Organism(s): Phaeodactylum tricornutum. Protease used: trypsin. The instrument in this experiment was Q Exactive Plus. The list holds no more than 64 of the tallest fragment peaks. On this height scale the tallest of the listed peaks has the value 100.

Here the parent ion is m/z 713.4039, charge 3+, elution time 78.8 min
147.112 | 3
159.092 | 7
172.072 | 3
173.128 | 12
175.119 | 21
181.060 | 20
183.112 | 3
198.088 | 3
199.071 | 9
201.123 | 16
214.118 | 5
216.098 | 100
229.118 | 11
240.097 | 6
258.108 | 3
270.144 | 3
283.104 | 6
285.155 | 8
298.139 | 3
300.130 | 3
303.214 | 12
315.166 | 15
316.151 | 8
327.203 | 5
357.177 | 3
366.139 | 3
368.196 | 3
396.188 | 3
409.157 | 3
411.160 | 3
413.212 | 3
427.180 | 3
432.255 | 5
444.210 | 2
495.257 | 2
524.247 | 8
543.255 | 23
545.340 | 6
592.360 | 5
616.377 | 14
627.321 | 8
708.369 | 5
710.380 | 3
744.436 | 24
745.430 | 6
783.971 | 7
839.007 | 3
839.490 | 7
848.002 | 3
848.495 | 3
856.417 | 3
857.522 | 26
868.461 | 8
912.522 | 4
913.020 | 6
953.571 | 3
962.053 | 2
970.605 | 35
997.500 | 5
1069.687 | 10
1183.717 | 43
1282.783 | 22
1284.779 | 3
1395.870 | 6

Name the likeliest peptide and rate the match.
SQVEQGNLVNVLLQALEKR (confidence 0.99)

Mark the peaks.
172.072 int GN; 175.119 y1; 198.088 b2-H2O; 199.071 b2-NH3; 201.123 int VE-CO; 214.118 int VN; 216.098 b2; 229.118 int VE; 240.097 int EQ-H2O; 258.108 int EQ; 285.155 int GNL; 298.139 b3-NH3; 300.130 int QGN; 303.214 y2; 315.166 b3; 327.203 int NLV; 357.177 int QVE; 413.212 int QGNL; 427.180 b4-NH3; 432.255 y3; 444.210 b4; 545.340 y4; 592.360 y10++; 616.377 y5; 744.436 y6; 783.971 y14++; 839.490 y15-NH3++; 848.002 y15++; 856.417 b8; 857.522 y7; 912.522 y16++; 913.020 y16++ isotope; 953.571 y8-NH3; 962.053 y17++; 970.605 y8; 1183.717 y10; 1282.783 y11; 1395.870 y12

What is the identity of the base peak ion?
The peak at m/z 216.098 comes from b2, that is, the first 2 residues (SQ), charge 1+.

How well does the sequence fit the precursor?
The calculated m/z comes out at 713.4024, for an error of +2.0 ppm.

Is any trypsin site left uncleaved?
The chain stayed uncut after K18, which makes 1.

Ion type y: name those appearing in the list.
y1, y2, y3, y4, y5, y6, y7, y8, y10, y11, y12, y14, y15, y16 and y17.